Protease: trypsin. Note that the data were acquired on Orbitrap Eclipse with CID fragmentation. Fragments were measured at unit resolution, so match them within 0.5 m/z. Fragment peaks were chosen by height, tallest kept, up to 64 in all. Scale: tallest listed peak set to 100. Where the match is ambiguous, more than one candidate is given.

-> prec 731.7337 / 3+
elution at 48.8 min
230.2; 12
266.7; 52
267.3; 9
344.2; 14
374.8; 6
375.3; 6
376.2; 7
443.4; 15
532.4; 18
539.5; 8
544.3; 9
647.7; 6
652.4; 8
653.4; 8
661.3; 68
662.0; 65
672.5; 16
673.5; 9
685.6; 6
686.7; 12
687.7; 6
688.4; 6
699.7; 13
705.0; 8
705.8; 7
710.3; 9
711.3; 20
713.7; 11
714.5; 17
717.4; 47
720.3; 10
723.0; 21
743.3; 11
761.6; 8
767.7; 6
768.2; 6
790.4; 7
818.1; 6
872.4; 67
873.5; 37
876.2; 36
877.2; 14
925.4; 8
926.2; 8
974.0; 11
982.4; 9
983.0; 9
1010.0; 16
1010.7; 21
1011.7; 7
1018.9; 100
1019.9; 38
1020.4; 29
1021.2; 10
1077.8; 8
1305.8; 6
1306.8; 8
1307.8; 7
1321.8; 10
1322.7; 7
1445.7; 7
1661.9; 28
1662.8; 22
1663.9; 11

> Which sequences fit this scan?
[+229.1629]-NVTQAEPFSLETDK[+229.1629]R
Confidence: confident, 99%

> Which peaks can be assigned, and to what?
661.3 y_9++; 872.4 b_6; 266.7 y_2++; 873.5 b_6 isotope; 876.2 y_13++; 1661.9 b_13; 1662.8 b_13 isotope; 532.4 y_2; 714.5 b_11-H2O++; 672.5 b_4; 1010.0 b_14++; 443.4 b_2; 344.2 b_1; 743.3 b_5; 1321.8 y_9; 673.5 b_4 isotope; 544.3 b_3; 539.5 y_7++; 652.4 y_9-H2O++; 761.6 y_11++; 925.4 y_14++; 1322.7 y_9 isotope; 1445.7 b_11; 374.8 y_4++

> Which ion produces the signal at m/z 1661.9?
The ion b_13 accounts for m/z 1661.9: the first 13 residues (NVTQAEPFSLETD), charge 1+.

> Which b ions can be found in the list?
b1, b2, b3, b4, b5, b6, b11, b13 and b14.